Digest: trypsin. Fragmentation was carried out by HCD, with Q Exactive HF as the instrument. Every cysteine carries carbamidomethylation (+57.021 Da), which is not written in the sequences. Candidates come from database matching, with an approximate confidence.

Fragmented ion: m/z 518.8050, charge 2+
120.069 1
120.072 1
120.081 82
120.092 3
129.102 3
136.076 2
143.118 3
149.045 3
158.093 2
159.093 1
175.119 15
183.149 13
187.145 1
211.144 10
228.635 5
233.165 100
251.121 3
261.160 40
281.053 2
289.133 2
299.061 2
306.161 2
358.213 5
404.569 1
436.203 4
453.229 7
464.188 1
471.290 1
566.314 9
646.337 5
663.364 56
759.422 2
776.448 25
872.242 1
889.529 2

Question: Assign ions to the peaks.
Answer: 175.119 y(1) +R, 306.161 y(2) +M, 453.229 y(3) +F, 566.314 y(4) +L, 663.364 y(5) +P, 776.448 y(6) +L, 889.529 y(7) +I, 261.160 b(2) +FI, 471.290 b(4) +LP, 158.093 y(1)-NH3, 289.133 y(2)-NH3, 436.203 y(3)-NH3, 646.337 y(5)-NH3, 759.422 y(6)-NH3, 233.165 a(2), 183.149 internal-LP-CO, 211.144 internal-LP, 358.213 internal-PLF, 120.081 imm F

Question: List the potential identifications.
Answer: FILPLFMR (0.99)